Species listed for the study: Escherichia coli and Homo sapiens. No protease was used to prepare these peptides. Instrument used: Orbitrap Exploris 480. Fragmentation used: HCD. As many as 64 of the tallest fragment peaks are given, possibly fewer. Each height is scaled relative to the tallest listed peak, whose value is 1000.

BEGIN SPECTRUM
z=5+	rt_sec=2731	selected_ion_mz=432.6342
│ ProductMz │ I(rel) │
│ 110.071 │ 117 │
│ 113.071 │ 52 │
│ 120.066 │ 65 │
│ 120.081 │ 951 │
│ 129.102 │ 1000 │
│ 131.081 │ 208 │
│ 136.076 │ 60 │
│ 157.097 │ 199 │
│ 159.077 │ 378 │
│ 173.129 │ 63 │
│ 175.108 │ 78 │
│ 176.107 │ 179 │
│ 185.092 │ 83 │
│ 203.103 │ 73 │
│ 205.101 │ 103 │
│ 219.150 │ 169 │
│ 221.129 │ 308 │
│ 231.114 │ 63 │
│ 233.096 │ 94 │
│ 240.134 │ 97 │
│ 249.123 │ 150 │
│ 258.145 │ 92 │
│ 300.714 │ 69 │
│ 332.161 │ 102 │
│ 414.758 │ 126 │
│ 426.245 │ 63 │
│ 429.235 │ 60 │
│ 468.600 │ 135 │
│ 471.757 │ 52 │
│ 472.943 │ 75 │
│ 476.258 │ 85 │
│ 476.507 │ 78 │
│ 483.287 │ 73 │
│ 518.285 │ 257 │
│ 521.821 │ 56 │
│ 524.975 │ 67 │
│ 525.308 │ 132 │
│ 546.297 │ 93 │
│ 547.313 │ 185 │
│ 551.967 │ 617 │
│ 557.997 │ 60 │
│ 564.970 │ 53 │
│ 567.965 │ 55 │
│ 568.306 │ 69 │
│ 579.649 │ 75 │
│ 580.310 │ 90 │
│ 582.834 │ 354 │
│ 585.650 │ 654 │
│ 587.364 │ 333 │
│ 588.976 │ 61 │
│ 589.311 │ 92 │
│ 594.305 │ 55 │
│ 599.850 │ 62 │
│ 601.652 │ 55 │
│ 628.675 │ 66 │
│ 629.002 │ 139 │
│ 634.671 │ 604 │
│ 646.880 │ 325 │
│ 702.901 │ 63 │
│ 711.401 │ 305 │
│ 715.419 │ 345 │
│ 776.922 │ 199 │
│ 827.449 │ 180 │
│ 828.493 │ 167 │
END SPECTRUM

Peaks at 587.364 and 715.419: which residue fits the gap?
The interval measures 128.055 and matches glutamine (Q), residue mass 128.059.

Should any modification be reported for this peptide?
The answer is no.

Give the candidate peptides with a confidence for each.
TGVFTTMEKAGAHLQGGAKRV
Probability: 99%
Also possible: none in contention

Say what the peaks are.
ion	m/z
y(6)	587.364
y(7)	715.419
y(8)++	414.758
y(9)++	483.287
y(11)++	547.313
y(12)++	582.834
y(13)++	646.880
y(14)++	711.401
y(15)++	776.922
y(15)+++	518.285
y(16)++	827.449
y(16)+++	551.967
y(17)+++	585.650
y(18)+++	634.671
b(2)	159.077
b(3)	258.145
b(3)-H2O	240.134
a(2)	131.081
int(GV-CO)	129.102
int(GV)	157.097
int(TT-CO)	175.108
int(TT-H2O)	185.092
int(TT)	203.103
int(TM-CO)	205.101
int(FT-CO)	221.129
int(FT-H2O)	231.114
int(TM)	233.096
int(FT)	249.123
H immonium	110.071
F immonium	120.081